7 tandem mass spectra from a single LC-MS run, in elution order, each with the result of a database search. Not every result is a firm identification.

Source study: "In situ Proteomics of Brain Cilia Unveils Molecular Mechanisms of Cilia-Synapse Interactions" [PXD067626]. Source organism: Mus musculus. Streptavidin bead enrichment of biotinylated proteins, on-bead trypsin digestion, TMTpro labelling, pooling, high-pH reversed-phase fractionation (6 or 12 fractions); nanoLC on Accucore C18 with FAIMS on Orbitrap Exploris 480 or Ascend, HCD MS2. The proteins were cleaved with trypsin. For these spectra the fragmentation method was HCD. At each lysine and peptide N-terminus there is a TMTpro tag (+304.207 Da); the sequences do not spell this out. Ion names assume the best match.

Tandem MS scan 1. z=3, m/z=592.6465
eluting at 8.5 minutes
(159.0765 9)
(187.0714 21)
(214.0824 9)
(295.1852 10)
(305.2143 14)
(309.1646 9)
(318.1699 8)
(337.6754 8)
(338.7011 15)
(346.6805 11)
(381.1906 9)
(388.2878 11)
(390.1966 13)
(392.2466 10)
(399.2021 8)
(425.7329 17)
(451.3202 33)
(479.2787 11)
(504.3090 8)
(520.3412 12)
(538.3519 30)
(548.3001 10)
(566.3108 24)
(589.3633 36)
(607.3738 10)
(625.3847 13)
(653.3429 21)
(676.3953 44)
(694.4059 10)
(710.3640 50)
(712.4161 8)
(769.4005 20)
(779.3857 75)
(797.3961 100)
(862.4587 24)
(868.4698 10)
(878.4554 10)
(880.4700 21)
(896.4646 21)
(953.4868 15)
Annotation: no ion series assigned
Proposed sequence: not identified
Measured neutral mass: 1774.918 Da

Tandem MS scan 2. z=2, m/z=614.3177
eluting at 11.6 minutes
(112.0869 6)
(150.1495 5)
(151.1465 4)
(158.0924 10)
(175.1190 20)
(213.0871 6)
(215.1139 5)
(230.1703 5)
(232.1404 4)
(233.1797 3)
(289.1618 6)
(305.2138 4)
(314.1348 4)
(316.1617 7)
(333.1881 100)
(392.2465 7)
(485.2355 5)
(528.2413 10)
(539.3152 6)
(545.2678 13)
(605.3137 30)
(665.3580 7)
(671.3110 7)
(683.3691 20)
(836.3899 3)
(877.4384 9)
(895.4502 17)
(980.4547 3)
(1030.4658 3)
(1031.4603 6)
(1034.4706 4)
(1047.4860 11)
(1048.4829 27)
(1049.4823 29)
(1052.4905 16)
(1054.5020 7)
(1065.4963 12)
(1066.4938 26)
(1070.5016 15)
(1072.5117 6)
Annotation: no ion series assigned
Proposed sequence: not identified
Measured neutral mass: 1226.621 Da

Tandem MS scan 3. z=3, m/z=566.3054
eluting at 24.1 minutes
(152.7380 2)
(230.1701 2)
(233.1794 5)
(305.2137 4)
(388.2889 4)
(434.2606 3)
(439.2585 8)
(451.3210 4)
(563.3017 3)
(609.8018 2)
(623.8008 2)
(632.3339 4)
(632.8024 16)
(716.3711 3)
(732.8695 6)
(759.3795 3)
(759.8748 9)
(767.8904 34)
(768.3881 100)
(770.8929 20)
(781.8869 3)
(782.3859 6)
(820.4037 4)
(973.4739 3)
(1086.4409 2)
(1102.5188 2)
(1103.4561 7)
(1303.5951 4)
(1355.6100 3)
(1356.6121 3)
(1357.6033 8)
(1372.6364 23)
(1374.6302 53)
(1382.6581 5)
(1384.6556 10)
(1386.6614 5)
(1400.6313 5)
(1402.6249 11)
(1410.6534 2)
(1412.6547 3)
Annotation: no ion series assigned
Proposed sequence: no reliable match
Measured neutral mass: 1695.894 Da

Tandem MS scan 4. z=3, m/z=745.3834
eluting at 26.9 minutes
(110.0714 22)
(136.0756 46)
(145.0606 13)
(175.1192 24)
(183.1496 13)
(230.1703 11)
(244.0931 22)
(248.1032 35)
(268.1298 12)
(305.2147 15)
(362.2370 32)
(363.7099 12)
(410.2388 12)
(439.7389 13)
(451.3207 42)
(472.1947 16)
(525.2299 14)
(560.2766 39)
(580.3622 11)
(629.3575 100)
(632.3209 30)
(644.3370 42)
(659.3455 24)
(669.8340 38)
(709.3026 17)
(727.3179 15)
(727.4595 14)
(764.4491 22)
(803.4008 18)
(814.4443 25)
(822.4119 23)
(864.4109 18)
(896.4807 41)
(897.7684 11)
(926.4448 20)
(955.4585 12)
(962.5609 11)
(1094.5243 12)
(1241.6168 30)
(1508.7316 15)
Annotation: y1 (175.1192), y6 (644.3370), y8 (814.4443), y12 (1241.6168), y13²⁺ (669.8340), y15 (1508.7316), y16²⁺ (803.4008), b1 (362.2370), b4 (629.3575), b7 (896.4807), int PP(+15.99)G (268.1298), int PP(+15.99)GEQ (525.2299), cleaved tag (305.2147)
Proposed sequence: GPP(+15.99)GPP(+15.99)GPP(+15.99)GEQGLP(+15.99)GIEGR, probability 35%; alternatively anything else, probability 65%
Measured neutral mass: 2233.128 Da

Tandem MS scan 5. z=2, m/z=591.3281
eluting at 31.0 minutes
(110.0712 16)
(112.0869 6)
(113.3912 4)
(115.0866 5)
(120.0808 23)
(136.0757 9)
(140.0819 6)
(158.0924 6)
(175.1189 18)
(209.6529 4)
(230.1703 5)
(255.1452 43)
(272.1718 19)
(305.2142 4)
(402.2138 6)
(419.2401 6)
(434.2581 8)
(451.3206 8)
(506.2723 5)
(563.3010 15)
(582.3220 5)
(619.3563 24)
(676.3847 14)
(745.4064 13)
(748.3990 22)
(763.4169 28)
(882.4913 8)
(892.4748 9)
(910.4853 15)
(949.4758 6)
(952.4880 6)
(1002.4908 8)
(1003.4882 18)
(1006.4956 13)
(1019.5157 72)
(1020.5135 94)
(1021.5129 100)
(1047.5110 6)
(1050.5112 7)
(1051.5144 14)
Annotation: y1 (175.1189), y2 (272.1718), y3 (419.2401), y4 (506.2723), y5 (619.3563), y6 (748.3990), b1 (434.2581), b2 (563.3010), b3 (676.3847), b4 (763.4169), b5 (910.4853), y1-NH3 (158.0924), y2-NH3 (255.1452), y3-NH3 (402.2138), b4-H2O (745.4064), b5-H2O (892.4748), a5 (882.4913), precursor-H2O²⁺ (582.3220), immonium R-NH3 (112.0869), immonium F (120.0808), cleaved tag (305.2142)
Proposed sequence: EELSFPR, probability 99%
Intensity explained: 43% | Measured neutral mass: 1180.642 Da | Peptide ends: one end was not made by the enzyme

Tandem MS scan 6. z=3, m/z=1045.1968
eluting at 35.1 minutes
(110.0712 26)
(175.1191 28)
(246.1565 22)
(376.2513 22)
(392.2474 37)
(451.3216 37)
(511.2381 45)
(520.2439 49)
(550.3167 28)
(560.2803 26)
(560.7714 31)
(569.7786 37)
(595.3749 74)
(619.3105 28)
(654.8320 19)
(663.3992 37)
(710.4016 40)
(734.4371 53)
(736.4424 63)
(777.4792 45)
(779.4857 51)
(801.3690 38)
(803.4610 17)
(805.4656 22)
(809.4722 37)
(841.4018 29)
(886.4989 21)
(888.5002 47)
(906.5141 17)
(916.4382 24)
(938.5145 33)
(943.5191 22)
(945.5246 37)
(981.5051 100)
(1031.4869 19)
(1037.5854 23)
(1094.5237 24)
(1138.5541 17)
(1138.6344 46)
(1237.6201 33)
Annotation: y1 (451.3216), y3 (595.3749), y4 (710.4016), y5 (809.4722), y6 (938.5145), y7 (1037.5854), y8 (1138.6344), b4 (801.3690), b6²⁺ (520.2439), b7 (1138.5541), b7²⁺ (569.7786), b8 (1237.6201), b8²⁺ (619.3105), b9²⁺ (654.8320), b6-H2O²⁺ (511.2381), b7-H2O²⁺ (560.7714), b15-NH3²⁺ (916.4382), immonium H (110.0712)
Proposed sequence: HDEDHTVVASNNGPAFTVEVDGSK, probability 99%
Intensity explained: 45% | Measured neutral mass: 3132.569 Da | Peptide ends: one end was not made by the enzyme

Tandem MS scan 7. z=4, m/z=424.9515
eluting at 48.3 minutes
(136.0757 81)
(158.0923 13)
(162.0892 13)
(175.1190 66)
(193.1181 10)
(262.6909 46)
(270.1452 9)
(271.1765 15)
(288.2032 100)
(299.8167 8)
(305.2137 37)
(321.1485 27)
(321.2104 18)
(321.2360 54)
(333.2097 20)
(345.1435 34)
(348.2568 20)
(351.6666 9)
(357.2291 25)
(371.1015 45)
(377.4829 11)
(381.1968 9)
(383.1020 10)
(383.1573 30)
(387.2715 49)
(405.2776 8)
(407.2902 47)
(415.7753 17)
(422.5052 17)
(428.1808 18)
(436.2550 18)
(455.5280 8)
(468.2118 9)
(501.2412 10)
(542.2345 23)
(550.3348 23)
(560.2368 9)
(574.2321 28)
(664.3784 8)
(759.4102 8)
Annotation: y1 (175.1190), y2 (288.2032), y3 (387.2715), y4 (550.3348), y5 (664.3784), y8²⁺ (501.2412), y1-NH3 (158.0923), y2-NH3 (271.1765), immonium Y (136.0757), cleaved tag (305.2137)
Proposed sequence: M(+15.99)EDALDNYVIR + a calcium ion in place of two protons (+37.947 Da) (site open), probability 90%
Measured neutral mass: 1695.777 Da